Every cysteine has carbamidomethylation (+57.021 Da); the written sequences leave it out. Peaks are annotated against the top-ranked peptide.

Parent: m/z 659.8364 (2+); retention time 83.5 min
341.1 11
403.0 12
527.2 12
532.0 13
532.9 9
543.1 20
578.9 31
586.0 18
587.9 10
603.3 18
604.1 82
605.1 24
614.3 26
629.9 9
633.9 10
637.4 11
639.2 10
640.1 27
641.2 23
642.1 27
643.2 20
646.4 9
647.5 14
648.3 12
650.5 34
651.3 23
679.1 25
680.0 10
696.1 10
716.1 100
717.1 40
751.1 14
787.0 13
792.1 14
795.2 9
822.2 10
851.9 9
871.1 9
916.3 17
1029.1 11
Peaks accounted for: b3 at 341.1; y3 at 403.0; b5 at 527.2; y4 at 532.0; b6 at 640.1; p-H2O²⁺ at 650.5; y5 at 679.1; y5 iso1 at 680.0; b7 at 787.0; y6 at 792.1; b8 at 916.3; b9 at 1029.1
Sequence: [+27.9949]-AQLGEIFELDR, 0.90
Modified residues: formylation on the N-terminus
Calculated monoisotopic mass: 1317.6565 Da
Precursor error: +1.3 ppm
Share of listed intensity explained: 25%
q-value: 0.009
Observed mass: 1317.658 Da
Stretches of unproven order: A1-L3, G4-E5, D10-R11

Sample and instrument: The proteins had been digested by trypsin. Fragmentation | CID. Fragments were measured at unit resolution, so match them within 0.5 m/z.